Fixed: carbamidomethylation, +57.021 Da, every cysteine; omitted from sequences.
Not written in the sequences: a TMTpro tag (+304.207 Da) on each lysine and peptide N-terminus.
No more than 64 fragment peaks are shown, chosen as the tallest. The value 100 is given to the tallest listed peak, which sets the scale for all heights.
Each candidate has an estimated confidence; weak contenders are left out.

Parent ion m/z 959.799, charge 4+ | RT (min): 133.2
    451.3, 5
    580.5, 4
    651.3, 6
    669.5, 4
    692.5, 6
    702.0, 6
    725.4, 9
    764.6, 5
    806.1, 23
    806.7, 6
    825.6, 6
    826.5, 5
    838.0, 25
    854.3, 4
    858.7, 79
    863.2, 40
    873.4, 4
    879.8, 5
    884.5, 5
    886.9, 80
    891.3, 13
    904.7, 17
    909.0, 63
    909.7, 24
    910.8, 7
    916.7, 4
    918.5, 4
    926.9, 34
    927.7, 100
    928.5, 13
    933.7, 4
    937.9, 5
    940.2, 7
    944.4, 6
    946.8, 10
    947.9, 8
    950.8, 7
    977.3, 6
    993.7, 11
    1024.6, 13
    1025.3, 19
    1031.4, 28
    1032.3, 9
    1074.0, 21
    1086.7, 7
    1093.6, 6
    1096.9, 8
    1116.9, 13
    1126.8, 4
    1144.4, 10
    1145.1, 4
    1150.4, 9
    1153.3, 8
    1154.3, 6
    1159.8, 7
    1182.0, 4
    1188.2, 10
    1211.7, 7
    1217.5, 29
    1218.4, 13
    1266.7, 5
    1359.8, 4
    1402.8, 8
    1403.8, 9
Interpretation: GTGKPGALSGSADGQLSVLQPNTINVLAEK isolated at M+1
Confidence: 0.55
Next best: GTGKPGALSGSADGQLSVLQ(deam)PNTINVLAEK (confidence 0.10); GTGKPGALSGSADGQLSVLQPN(deam)TINVLAEK (confidence 0.10); GTGKPGALSGSADGQLSVLQPNTIN(deam)VLAEK (confidence 0.05); something else (confidence 0.20)
Precursor neutral mass: 3835.167 Da (M+1 peak)
Matched peaks under the best match:
451.3,y1
651.3,y3
702.0,y10++
764.6,y4
946.8,b15++
1096.9,b18++
1144.4,b19-H2O++
1217.5,b20++
1359.8,b9-H2O
1402.8,y10

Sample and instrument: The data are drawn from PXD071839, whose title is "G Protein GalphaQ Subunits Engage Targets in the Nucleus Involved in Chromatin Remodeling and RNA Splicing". Sample source (organism): Homo sapiens. Proximity labeling screen to identify signaling partners of the G protein alpha subunit Galphaq in HEK293A cells using TurboID fused to wild-type or constitutively active (Q209L) Galphaq, with a plasma membrane-targeted TurboID-CaaX as a non-specific control, each in triplicate. Biotinylated proteins were captured by streptavidin and quantified by TMT10plex multiplexed LC-MS/MS. Recorded for this sample: strain: HEK293A; material: cells; extract: streptavidin pulldown of biotinylated proteins; multiplexed conditions: Galphaq(Q209L)-TurboID, Galphaq(wild type)-TurboID, TurboID-CaaX control. The proteins had been digested by trypsin. Spectra from Orbitrap Fusion, fragmentation method CID. MS2 resolution: low (0.5 m/z tolerance).